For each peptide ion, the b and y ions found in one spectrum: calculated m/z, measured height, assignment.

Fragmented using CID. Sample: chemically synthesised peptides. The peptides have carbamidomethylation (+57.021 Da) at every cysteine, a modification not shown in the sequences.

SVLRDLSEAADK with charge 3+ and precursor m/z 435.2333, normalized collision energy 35
* 147.113 -> 4 <y1>
* 187.108 -> 7 <b2>
* 310.648 -> 2 <y6^2>
* 333.177 -> 3 <y3>
* 342.706 -> 4 <b6^2>
* 386.222 -> 2 <b7^2>
* 404.214 -> 5 <y4>
* 450.743 -> 2 <b8^2>
* 486.261 -> 2 <b9^2>
* 502.754 -> 2 <y9^2>
* 533.257 -> 4 <y5>
* 559.296 -> 100 <y10^2>
* 620.289 -> 6 <y6>
* 684.404 -> 2 <b6>

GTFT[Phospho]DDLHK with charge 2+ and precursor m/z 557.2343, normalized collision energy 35
* 159.076 -> 2 <b2>
* 284.172 -> 29 <y2>
* 306.145 -> 2 <b3>
* 314.158 -> 1 <y5^2>
* 397.256 -> 40 <y3>
* 404.665 -> 3 <y6^2>
* 478.200 -> 100 <y7^2>
* 484.181 -> 4 <b8^2>
* 487.159 -> 9 <b4>
* 512.283 -> 57 <y4>
* 528.724 -> 22 <y8^2>
* 602.186 -> 21 <b5>
* 627.310 -> 96 <y5>
* 717.213 -> 16 <b6>
* 808.324 -> 32 <y6>
* 830.297 -> 8 <b7>
* 955.392 -> 24 <y7>
* 967.356 -> 51 <b8>

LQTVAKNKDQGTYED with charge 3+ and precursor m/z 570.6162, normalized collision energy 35
* 242.150 -> 15 <b2>
* 263.087 -> 2 <y2>
* 343.198 -> 3 <b3>
* 426.151 -> 2 <y3>
* 442.266 -> 2 <b4>
* 499.785 -> 4 <b9^2>
* 634.791 -> 6 <y11^2>
* 642.849 -> 3 <b12^2>
* 684.326 -> 9 <y12^2>
* 712.278 -> 3 <y6>
* 724.381 -> 18 <b13^2>
* 734.849 -> 100 <y13^2>
* 788.902 -> 86 <b14^2>
* 798.879 -> 4 <y14^2>

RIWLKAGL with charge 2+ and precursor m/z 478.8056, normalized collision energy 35
* 189.123 -> 14 <y2>
* 260.160 -> 14 <y3>
* 270.192 -> 6 <b2>
* 349.229 -> 4 <b5^2>
* 384.748 -> 96 <b6^2>
* 388.255 -> 20 <y4>
* 413.258 -> 63 <b7^2>
* 456.272 -> 48 <b3>
* 501.340 -> 6 <y5>
* 569.356 -> 72 <b4>
* 687.419 -> 5 <y6>
* 697.451 -> 100 <b5>
* 768.488 -> 16 <b6>
* 800.503 -> 5 <y7>
* 825.509 -> 5 <b7>

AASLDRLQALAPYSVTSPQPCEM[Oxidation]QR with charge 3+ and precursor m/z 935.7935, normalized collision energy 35
* 418.673 -> 9 <y6^2>
* 450.213 -> 3 <y3>
* 520.298 -> 3 <b10^2>
* 531.229 -> 24 <y8^2>
* 555.817 -> 3 <b11^2>
* 574.745 -> 15 <y9^2>
* 579.255 -> 3 <y4>
* 604.343 -> 2 <b12^2>
* 614.326 -> 2 <b6>
* 625.269 -> 6 <y10^2>
* 674.803 -> 3 <y11^2>
* 685.875 -> 2 <b13^2>
* 718.319 -> 4 <y12^2>
* 727.410 -> 3 <b7>
* 729.391 -> 5 <b14^2>
* 739.286 -> 2 <y5>
* 778.925 -> 6 <b15^2>
* 799.851 -> 2 <y13^2>
* 829.449 -> 29 <b16^2>
* 836.339 -> 69 <y6>
* 848.377 -> 62 <y14^2>
* 855.468 -> 22 <b8>
* 872.965 -> 54 <b17^2>
* 883.895 -> 30 <y15^2>
* 921.491 -> 2 <b18^2>
* 926.505 -> 8 <b9>
* 964.398 -> 4 <y7>
* 985.521 -> 36 <b19^2>
* 1039.589 -> 36 <b10>
* 1061.450 -> 100 <y8>
* 1096.527 -> 1 <y19^2>
* 1110.627 -> 68 <b11>
* 1114.062 -> 3 <b21^2>
* 1148.482 -> 35 <y9>
* 1178.584 -> 7 <b22^2>
* 1207.679 -> 2 <b12>
* 1232.091 -> 2 <y21^2>
* 1249.530 -> 27 <y10>
* 1316.131 -> 5 <b24^2>
* 1348.598 -> 3 <y11>
* 1370.743 -> 4 <b13>
* 1435.630 -> 2 <y12>
* 1457.775 -> 2 <b14>
* 1556.843 -> 5 <b15>
* 1657.891 -> 4 <b16>
* 1695.746 -> 3 <y14>
* 1744.923 -> 6 <b17>
* 1970.034 -> 2 <b19>

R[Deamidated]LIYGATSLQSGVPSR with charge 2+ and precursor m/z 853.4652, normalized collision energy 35
* 271.176 -> 1 <b2>
* 359.204 -> 100 <y3>
* 384.261 -> 10 <b3>
* 458.272 -> 6 <y4>
* 515.294 -> 13 <y5>
* 516.278 -> 1 <y10^2>
* 547.324 -> 4 <b4>
* 602.326 -> 24 <y6>
* 604.345 -> 1 <b5>
* 661.839 -> 5 <y13^2>
* 675.382 -> 2 <b6>
* 718.381 -> 4 <y14^2>
* 730.384 -> 21 <y7>
* 774.923 -> 2 <y15^2>
* 776.430 -> 2 <b7>
* 843.468 -> 11 <y8>
* 930.500 -> 18 <y9>
* 976.546 -> 5 <b9>
* 1031.548 -> 23 <y10>
* 1102.585 -> 9 <y11>
* 1104.605 -> 9 <b10>
* 1159.607 -> 32 <y12>
* 1191.637 -> 5 <b11>
* 1248.658 -> 3 <b12>
* 1322.670 -> 30 <y13>
* 1347.727 -> 67 <b13>
* 1435.754 -> 9 <y14>
* 1531.812 -> 1 <b15>

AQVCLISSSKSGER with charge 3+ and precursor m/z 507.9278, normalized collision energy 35
* 200.103 -> 16 <b2>
* 299.171 -> 4 <b3>
* 375.691 -> 3 <y7^2>
* 419.207 -> 7 <y8^2>
* 448.215 -> 2 <y4>
* 459.202 -> 1 <b4>
* 475.749 -> 6 <y9^2>
* 532.291 -> 6 <y10^2>
* 612.306 -> 30 <y11^2>
* 661.840 -> 100 <y12^2>
* 685.370 -> 2 <b6>

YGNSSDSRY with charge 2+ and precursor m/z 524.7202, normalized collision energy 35
* 182.081 -> 5 <y1>
* 221.092 -> 26 <b2>
* 335.135 -> 28 <b3>
* 338.182 -> 7 <y2>
* 357.656 -> 2 <y6^2>
* 414.678 -> 13 <y7^2>
* 422.167 -> 27 <b4>
* 425.214 -> 94 <y3>
* 434.183 -> 15 <b8^2>
* 443.188 -> 3 <y8^2>
* 509.199 -> 6 <b5>
* 540.241 -> 49 <y4>
* 624.226 -> 22 <b6>
* 627.273 -> 100 <y5>
* 714.305 -> 79 <y6>
* 828.348 -> 49 <y7>
* 867.359 -> 14 <b8>
* 885.370 -> 29 <y8>

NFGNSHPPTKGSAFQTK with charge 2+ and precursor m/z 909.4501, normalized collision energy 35
* 520.215 -> 2 <b5>
* 523.287 -> 2 <y4>
* 581.317 -> 3 <y11^2>
* 594.325 -> 4 <y5>
* 612.791 -> 6 <b12^2>
* 648.310 -> 1 <b13^2>
* 649.846 -> 4 <y12^2>
* 657.274 -> 36 <b6>
* 681.357 -> 4 <y6>
* 693.362 -> 3 <y13^2>
* 738.378 -> 12 <y7>
* 750.384 -> 3 <y14^2>
* 754.327 -> 4 <b7>
* 778.894 -> 13 <y15^2>
* 785.873 -> 4 <b15^2>
* 836.397 -> 10 <b16^2>
* 851.379 -> 5 <b8>
* 852.429 -> 7 <y16^2>
* 866.473 -> 5 <y8>
* 952.427 -> 4 <b9>
* 967.521 -> 2 <y9>
* 1064.573 -> 8 <y10>
* 1080.522 -> 6 <b10>
* 1137.544 -> 1 <b11>
* 1161.626 -> 100 <y11>
* 1224.576 -> 1 <b12>
* 1295.613 -> 3 <b13>
* 1298.685 -> 3 <y12>
* 1385.717 -> 2 <y13>
* 1442.681 -> 5 <b14>
* 1570.740 -> 2 <b15>

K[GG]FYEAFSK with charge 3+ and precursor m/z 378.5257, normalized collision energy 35
* 147.113 -> 9 <y1>
* 191.110 -> 10 <y3^2>
* 195.610 -> 3 <b2^2>
* 226.629 -> 44 <y4^2>
* 234.145 -> 25 <y2>
* 277.142 -> 15 <b3^2>
* 291.150 -> 8 <y5^2>
* 341.663 -> 64 <b4^2>
* 372.682 -> 100 <y6^2>
* 390.214 -> 89 <b2>
* 446.216 -> 12 <y7^2>
* 450.716 -> 18 <b6^2>
* 452.250 -> 98 <y4>
* 494.232 -> 6 <b7^2>
* 553.277 -> 25 <b3>
* 581.293 -> 77 <y5>
* 682.320 -> 20 <b4>
* 744.356 -> 13 <y6>
* 753.357 -> 5 <b5>

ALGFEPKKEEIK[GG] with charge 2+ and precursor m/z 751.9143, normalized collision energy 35
* 242.150 -> 4 <b3>
* 261.156 -> 34 <y1>
* 374.240 -> 15 <y2>
* 389.218 -> 4 <b4>
* 444.761 -> 1 <y6^2>
* 493.287 -> 10 <y7^2>
* 500.777 -> 1 <b9^2>
* 503.282 -> 2 <y3>
* 518.261 -> 8 <b5>
* 557.809 -> 2 <y8^2>
* 565.298 -> 2 <b10^2>
* 615.314 -> 3 <b6>
* 621.840 -> 6 <b11^2>
* 631.343 -> 13 <y9^2>
* 632.325 -> 9 <y4>
* 659.854 -> 60 <y10^2>
* 716.396 -> 16 <y11^2>
* 743.409 -> 51 <b7>
* 760.420 -> 7 <y5>
* 871.504 -> 10 <b8>
* 888.515 -> 6 <y6>
* 985.568 -> 100 <y7>
* 1000.546 -> 8 <b9>
* 1114.610 -> 15 <y8>
* 1129.589 -> 22 <b10>
* 1242.673 -> 62 <b11>
* 1261.679 -> 3 <y9>
* 1318.700 -> 8 <y10>

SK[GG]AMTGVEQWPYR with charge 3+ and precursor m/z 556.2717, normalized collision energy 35
* 169.595 -> 1 <y2^2>
* 175.119 -> 3 <y1>
* 218.121 -> 5 <y3^2>
* 311.161 -> 14 <y4^2>
* 330.177 -> 6 <b2>
* 338.182 -> 8 <y2>
* 375.190 -> 15 <y5^2>
* 395.200 -> 12 <b7^2>
* 401.214 -> 5 <b3>
* 435.235 -> 100 <y3>
* 439.711 -> 33 <y6^2>
* 459.721 -> 30 <b8^2>
* 489.246 -> 5 <y7^2>
* 517.756 -> 21 <y8^2>
* 523.750 -> 41 <b9^2>
* 532.255 -> 13 <b4>
* 568.280 -> 3 <y9^2>
* 616.790 -> 51 <b10^2>
* 621.314 -> 66 <y4>
* 633.302 -> 10 <b5>
* 633.800 -> 5 <y10^2>
* 665.316 -> 6 <b11^2>
* 669.319 -> 8 <y11^2>
* 690.324 -> 12 <b6>
* 746.848 -> 10 <b12^2>
* 749.373 -> 24 <y5>
* 789.392 -> 28 <b7>
* 790.388 -> 10 <y12^2>
* 878.416 -> 23 <y6>
* 918.435 -> 9 <b8>
* 1046.494 -> 8 <b9>
* 1232.573 -> 2 <b10>

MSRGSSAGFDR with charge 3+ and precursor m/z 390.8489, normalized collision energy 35
* 175.119 -> 5 <y1>
* 219.080 -> 6 <b2>
* 247.622 -> 16 <y4^2>
* 260.121 -> 6 <b5^2>
* 283.140 -> 25 <y5^2>
* 290.146 -> 17 <y2>
* 303.637 -> 12 <b6^2>
* 326.656 -> 15 <y6^2>
* 339.155 -> 32 <b7^2>
* 367.666 -> 20 <b8^2>
* 370.172 -> 98 <y7^2>
* 432.202 -> 3 <b4>
* 437.214 -> 28 <y3>
* 441.200 -> 3 <b9^2>
* 494.236 -> 100 <y4>
* 498.714 -> 2 <b10^2>
* 519.234 -> 14 <b5>
* 520.249 -> 3 <y10^2>
* 565.273 -> 14 <y5>
* 606.266 -> 12 <b6>
* 652.305 -> 4 <y6>
* 677.304 -> 7 <b7>
* 734.325 -> 2 <b8>